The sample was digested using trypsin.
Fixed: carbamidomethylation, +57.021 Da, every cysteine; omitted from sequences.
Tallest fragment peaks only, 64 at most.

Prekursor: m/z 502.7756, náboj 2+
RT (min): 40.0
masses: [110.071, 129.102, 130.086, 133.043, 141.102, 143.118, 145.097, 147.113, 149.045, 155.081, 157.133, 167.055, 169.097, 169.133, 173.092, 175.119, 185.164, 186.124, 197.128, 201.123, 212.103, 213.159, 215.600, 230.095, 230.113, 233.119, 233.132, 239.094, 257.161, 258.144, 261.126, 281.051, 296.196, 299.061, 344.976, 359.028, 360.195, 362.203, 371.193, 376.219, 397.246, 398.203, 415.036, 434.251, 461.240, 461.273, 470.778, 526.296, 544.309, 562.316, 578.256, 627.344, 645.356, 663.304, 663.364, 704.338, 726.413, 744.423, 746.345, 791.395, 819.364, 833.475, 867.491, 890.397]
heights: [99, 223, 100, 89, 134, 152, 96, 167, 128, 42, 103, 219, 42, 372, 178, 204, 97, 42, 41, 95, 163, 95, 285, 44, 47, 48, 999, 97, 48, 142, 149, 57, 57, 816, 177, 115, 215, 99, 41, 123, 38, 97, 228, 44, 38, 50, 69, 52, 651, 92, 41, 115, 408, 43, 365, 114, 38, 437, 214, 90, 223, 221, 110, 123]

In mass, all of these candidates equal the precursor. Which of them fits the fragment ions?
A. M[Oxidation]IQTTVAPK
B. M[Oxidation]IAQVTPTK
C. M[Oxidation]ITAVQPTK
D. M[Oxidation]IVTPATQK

Choice D, M[Oxidation]IVTPATQK.

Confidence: confident
Peak annotations: y1-H2O at 129.102 | y1-NH3 at 130.086 | y1 at 147.113 | b2-CH4SO at 197.128 | a2 at 233.132 | y2-H2O at 257.161 | y2-NH3 at 258.144 | b2 at 261.126 | b3-CH4SO at 296.196 | b3 at 360.195 | internal-TPAT at 371.193 | y3 at 376.219 | b4-CH4SO at 397.246 | internal-PATQ at 398.203 | b4 at 461.240 | parent-CH4SO 2+ at 470.778 | y5-H2O at 526.296 | y5 at 544.309 | y6-H2O at 627.344 | y6 at 645.356 | y7-H2O at 726.413 | y7 at 744.423